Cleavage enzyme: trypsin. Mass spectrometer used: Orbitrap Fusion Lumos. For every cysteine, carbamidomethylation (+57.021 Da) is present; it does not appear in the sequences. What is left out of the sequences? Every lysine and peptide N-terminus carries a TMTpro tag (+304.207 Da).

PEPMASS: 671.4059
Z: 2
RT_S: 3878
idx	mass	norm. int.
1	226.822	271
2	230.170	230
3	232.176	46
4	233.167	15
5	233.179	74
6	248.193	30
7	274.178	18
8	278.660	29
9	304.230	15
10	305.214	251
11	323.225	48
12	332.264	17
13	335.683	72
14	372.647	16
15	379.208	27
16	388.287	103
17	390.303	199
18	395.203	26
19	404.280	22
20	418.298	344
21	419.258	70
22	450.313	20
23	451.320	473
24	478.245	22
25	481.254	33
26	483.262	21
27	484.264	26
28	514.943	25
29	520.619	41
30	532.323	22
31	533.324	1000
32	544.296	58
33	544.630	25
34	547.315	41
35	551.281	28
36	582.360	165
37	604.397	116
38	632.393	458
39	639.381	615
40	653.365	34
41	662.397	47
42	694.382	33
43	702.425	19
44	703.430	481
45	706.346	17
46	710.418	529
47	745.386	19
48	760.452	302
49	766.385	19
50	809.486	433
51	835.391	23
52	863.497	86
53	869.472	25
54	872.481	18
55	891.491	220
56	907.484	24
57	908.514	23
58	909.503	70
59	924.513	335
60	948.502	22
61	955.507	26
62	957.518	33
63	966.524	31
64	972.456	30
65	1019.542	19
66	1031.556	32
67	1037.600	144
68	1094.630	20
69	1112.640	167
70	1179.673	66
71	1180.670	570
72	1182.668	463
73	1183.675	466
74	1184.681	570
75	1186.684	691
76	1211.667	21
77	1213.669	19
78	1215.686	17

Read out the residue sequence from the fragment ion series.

Given a precursor m/z of 671.4059 and a charge of 2+, the neutral mass equals 1340.797 Da.

y ions: C-terminus first, starting mass water plus a proton (19.018):
y1 451.320: +432.302 = K(+304.21)
y2 582.360: +131.040 = M
y3 639.381: +57.021 = G
y4 710.418: +71.037 = A
y5 809.486: +99.068 = V
y6 924.513: +115.027 = D
Last y ion to MH+: 417.29 = L/I with the terminal +304.21

b series, read from the N-terminus, beginning at a proton (1.007):
b1 418.298: +417.291 = L/I with the terminal +304.21
b2 533.324: +115.026 = D
b3 632.393: +99.069 = V
b4 703.430: +71.037 = A
b5 760.452: +57.022 = G
b6 891.491: +131.039 = M
Taking water and the last b ion from MH+ leaves 432.30 = K(+304.21)

The peptide that matches is LDVAGMK, with a calculated mass of 1340.798 Da. These steps cannot tell L from I.

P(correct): 99%
Marked peaks:
305.214,tag ion
390.303,a1
418.298,b1
451.320,y1
533.324,b2
582.360,y2
604.397,a3
632.393,b3
639.381,y3
662.397,precursor-H2O²⁺
703.430,b4
710.418,y4
760.452,b5
809.486,y5
863.497,a6
891.491,b6
907.484,y6-NH3
924.513,y6